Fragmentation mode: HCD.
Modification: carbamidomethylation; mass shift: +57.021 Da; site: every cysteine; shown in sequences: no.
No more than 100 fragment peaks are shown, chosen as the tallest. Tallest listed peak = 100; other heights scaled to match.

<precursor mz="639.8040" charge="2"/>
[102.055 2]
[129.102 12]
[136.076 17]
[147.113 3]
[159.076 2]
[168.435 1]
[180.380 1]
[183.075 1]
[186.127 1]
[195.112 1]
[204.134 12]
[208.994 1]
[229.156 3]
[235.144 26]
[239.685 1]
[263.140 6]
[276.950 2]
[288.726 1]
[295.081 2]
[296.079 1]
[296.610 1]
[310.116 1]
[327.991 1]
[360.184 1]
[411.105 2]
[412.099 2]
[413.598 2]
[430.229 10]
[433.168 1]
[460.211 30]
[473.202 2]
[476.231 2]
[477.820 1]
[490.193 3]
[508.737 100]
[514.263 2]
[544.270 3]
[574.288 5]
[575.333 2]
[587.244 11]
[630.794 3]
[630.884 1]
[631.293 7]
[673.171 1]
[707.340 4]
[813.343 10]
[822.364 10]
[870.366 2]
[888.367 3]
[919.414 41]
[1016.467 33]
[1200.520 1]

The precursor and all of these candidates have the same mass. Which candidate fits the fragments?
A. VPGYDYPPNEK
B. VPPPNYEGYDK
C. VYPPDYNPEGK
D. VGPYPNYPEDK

Answer: C
Matches among the b and y ions: 1 for A, 2 for B, 11 for C and 2 for D.

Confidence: 99%
Annotated peaks:
147.113 → y1
204.134 → y2
430.229 → y4
544.270 → y5
707.340 → y6
822.364 → y7
919.414 → y8
460.211 → y8++
1016.467 → y9
508.737 → y9++
263.140 → b2
129.102 → y1-H2O
235.144 → a2
630.794 → parent-H2O++
631.293 → parent-NH3++
195.112 → int. PP
473.202 → int. YPPD
490.193 → int. PDYN
587.244 → int. PPDYN
102.055 → Imm-E
136.076 → Imm-Y